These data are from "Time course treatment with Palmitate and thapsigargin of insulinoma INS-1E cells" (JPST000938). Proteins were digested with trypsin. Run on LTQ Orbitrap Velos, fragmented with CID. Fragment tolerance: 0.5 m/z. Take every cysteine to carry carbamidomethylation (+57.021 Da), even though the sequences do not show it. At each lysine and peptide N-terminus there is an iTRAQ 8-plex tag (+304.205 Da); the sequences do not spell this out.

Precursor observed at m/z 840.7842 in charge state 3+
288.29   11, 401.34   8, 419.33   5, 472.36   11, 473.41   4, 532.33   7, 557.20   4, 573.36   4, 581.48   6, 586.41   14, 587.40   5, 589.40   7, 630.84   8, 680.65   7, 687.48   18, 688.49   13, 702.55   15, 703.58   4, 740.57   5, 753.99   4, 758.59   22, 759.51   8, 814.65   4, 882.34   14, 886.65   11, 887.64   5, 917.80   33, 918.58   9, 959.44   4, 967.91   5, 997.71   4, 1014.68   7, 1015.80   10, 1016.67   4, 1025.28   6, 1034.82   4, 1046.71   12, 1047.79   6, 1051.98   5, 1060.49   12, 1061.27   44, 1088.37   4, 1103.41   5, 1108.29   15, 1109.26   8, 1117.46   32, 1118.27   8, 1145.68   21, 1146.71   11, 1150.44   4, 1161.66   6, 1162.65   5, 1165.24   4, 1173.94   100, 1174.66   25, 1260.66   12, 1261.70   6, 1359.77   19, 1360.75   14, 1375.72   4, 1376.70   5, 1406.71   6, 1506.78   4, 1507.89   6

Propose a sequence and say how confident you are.
NLGIESQVDVM(ox)QQATNAILR
How sure: confident
Not ruled out: n/a

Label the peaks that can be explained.
b19^2+ 1173.94; b14^2+ 917.80; b18^2+ 1117.46; y7 758.59; b8 1145.68; b10 1359.77; y6 687.48; b18-H2O^2+ 1108.29; b4 702.55; b13^2+ 882.34; b10 iso1 1360.75; y5 586.41; b7 1046.71; y11 or b9 1260.66; b17^2+ 1060.49; b8 iso1 1146.71; y2 288.29; y4 472.36; y8 886.65; y7 iso1 759.51; y3 401.34; y9 1014.68; b10^2+ 680.65; b2 532.33; b3 589.40; y10 1161.66; b16^2+ 1025.28; b7 iso1 1047.79; y10^2+ 581.48; y5 iso1 587.40; y10 iso1 1162.65; y8 iso1 887.64; b1 419.33; y7-H2O 740.57; b11 1506.78; b4 iso1 703.58; y12 1375.72; y4 iso1 473.41; b11^2+ 753.99

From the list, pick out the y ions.
y2, y3, y4, y5, y6, y7, y8, y9, y10 and y12.

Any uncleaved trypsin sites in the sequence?
No missed cleavages.